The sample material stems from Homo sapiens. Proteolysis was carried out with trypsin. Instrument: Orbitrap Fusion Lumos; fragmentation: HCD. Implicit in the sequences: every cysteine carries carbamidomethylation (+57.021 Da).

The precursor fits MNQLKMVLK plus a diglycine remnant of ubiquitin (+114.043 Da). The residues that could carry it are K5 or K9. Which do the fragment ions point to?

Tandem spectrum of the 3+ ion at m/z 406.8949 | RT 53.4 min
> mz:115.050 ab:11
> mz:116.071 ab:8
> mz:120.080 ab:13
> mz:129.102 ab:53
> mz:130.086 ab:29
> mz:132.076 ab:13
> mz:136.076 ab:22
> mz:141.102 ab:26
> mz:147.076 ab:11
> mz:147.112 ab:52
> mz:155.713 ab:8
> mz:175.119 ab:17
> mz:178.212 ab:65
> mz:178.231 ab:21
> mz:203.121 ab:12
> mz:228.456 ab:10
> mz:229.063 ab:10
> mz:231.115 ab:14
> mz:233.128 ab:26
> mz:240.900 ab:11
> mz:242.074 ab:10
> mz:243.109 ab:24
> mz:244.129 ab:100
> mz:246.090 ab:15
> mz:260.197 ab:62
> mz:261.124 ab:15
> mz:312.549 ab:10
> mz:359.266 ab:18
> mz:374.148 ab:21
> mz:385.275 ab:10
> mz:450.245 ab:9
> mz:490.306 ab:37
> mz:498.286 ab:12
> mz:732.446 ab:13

The modification must be on K5, not on K9, to fit y1 at 147.112, y2 at 260.197 and y4 at 490.306. K5 is the site: MNQLK[GG]MVLK.

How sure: 99%
Annotation:
129.102: y1-H2O
130.086: y1-NH3
147.112: y1
229.063: b2-NH3
246.090: b2
260.197: y2
359.266: y3
374.148: b3
490.306: y4
732.446: y5